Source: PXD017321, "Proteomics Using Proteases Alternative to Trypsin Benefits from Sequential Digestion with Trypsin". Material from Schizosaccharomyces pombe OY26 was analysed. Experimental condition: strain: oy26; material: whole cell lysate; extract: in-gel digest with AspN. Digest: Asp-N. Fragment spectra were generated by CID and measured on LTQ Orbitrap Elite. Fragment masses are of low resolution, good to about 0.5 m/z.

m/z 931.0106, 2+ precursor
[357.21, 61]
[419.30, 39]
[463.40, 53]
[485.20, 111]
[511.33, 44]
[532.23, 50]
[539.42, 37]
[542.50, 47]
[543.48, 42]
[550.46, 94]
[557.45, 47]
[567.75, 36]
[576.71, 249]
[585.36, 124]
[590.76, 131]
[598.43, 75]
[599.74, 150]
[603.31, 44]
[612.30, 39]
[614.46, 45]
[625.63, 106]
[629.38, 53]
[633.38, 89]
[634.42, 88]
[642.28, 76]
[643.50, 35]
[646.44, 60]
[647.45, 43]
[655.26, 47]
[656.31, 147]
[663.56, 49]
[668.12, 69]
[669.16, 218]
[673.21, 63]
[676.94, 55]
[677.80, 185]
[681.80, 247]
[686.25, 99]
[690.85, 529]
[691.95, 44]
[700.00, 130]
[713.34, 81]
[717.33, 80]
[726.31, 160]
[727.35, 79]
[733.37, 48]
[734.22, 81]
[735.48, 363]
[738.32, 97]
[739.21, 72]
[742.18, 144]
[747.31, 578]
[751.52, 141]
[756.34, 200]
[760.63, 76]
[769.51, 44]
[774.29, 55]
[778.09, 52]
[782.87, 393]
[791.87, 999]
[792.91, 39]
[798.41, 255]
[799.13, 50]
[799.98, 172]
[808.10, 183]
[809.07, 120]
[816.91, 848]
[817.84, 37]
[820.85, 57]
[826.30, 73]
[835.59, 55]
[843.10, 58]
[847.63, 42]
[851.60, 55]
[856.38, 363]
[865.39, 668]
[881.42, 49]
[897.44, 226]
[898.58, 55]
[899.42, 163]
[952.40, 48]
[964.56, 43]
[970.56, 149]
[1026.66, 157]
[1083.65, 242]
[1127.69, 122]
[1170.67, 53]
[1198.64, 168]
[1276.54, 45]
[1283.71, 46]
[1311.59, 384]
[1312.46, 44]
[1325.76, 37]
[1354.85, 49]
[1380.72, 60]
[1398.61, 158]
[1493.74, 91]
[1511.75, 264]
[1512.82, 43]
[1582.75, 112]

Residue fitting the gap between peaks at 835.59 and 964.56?
The gap comes to 128.97. The residue that fits is glutamate (E), residue mass 129.04.

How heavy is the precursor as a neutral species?
Multiplying (m/z − 1.00728) by 2 gives a neutral mass of 1860.007 Da.

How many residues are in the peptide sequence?
The peptide has 17 residues.

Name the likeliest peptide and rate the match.
DIPC(cam)VKLAETALSLAFL, secure

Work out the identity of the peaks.
463.40: y4
532.23: y5-H2O
550.46: y5
585.36: b5
599.74: b11²⁺
656.31: b12²⁺
700.00: b13²⁺
713.34: b6
734.22: y7
756.34: b14²⁺
791.87: b15²⁺
798.41: a7
816.91: y15²⁺
826.30: b7
835.59: y8
865.39: b16²⁺
897.44: b8
898.58: b8 13C
964.56: y9
1026.66: b9
1127.69: b10
1198.64: b11
1311.59: b12
1312.46: b12 13C
1380.72: b13-H2O
1398.61: b13
1493.74: b14-H2O
1511.75: b14
1512.82: b14 13C
1582.75: b15

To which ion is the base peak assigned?
Ion b15²⁺ is the peak at m/z 791.87: the first 15 residues (DIPCVKLAETALSLA), charge 2+.

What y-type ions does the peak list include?
y4, y5, y7, y8, y9 and y15.

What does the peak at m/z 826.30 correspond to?
m/z 826.30 is labelled b7, which refers to the first 7 residues (DIPCVKL), charge 1+.

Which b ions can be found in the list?
b5, b6, b7, b8, b9, b10, b11, b12, b13, b14, b15 and b16.